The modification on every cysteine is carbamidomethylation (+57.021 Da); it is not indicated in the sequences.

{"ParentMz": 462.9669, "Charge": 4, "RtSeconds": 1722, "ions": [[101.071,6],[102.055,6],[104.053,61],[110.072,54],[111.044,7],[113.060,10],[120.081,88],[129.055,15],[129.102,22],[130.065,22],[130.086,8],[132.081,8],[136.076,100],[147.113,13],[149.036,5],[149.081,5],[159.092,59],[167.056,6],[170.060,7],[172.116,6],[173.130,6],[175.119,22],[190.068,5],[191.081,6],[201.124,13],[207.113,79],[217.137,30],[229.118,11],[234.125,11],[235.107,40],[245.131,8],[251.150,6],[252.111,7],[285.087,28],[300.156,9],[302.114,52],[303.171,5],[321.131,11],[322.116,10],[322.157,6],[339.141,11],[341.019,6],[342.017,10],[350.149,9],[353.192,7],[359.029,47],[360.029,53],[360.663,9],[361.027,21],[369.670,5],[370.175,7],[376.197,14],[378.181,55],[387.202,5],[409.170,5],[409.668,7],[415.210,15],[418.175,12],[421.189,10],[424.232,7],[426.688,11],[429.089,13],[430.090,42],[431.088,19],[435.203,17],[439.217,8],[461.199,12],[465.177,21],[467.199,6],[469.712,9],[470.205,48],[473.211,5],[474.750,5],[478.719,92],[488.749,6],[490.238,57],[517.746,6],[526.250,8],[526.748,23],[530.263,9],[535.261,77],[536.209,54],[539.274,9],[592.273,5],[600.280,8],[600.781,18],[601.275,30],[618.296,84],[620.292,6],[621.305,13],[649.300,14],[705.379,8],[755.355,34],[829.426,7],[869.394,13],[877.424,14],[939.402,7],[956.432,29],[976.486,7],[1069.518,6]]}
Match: AYWDIMISNHQNSNR
Conf.: 0.99
Next best: none close
PTMs: none
Elemental formula: C79H117N25O25S
Calculated mass: 1847.8373 Da
Precursor error: +0.6 ppm
Share of listed intensity explained: 66%
Cleavages seen: 12 of 14
Organism: Homo sapiens
Measured neutral mass: 1847.838 Da
Order taken from the database: A1-Y2, S13-N14
Peak assignments: Imm-Q = 101.071 | Imm-M = 104.053 | Imm-H = 110.072 | Imm-Y = 136.076 | Imm-W = 159.092 | internal IS-CO = 173.130 | y1+ = 175.119 | internal IS = 201.124 | a2+ = 207.113 | internal IM-CO = 217.137 | internal DI = 229.118 | b2+ = 235.107 | internal IM = 245.131 | internal NH = 252.111 | internal WD = 302.114 | internal SNH-H2O = 321.131 | internal YW-CO = 322.157 | internal SNH = 339.141 | internal YW = 350.149 | y6-NH3++ = 369.670 | y3+ = 376.197 | y6++ = 378.181 | b3+ = 421.189 | y7-NH3++ = 426.688 | y7++ = 435.203 | internal YWD = 465.177 | internal SNHQ = 467.199 | y8-H2O++ = 469.712 | y8-NH3++ = 470.205 | y4-NH3+ = 473.211 | y8++ = 478.719 | y4+ = 490.238 | y9-H2O++ = 526.250 | y9-NH3++ = 526.748 | y9++ = 535.261 | b4+ = 536.209 | y10-NH3++ = 592.273 | y5-H2O+ = 600.280 | y10++ = 600.781 | y5-NH3+ = 601.275 | y5+ = 618.296 | a5+ = 621.305 | b5+ = 649.300 | y6+ = 755.355 | y7+ = 869.394 | y8-NH3+ = 939.402 | y8+ = 956.432 | y9+ = 1069.518
Probable second peptide in the scan: KLYHSEAFTVNFGDTEEAKK (5+, m/z 463.63): y1+ = 147.113 | y6+ = 705.379 | b7+ = 829.426 | y8+ = 877.424 | b8+ = 976.486

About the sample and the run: Taxonomy: Homo sapiens. Experimental condition: material: high density lipoprotein (HDL) particles; clinical group: healthy control; fraction: SCX salt step 500 mM; method: 2D SCX/RP LC-MS/MS, Q Exactive. Proteolytic enzyme: trypsin. Fragmentation technique: HCD.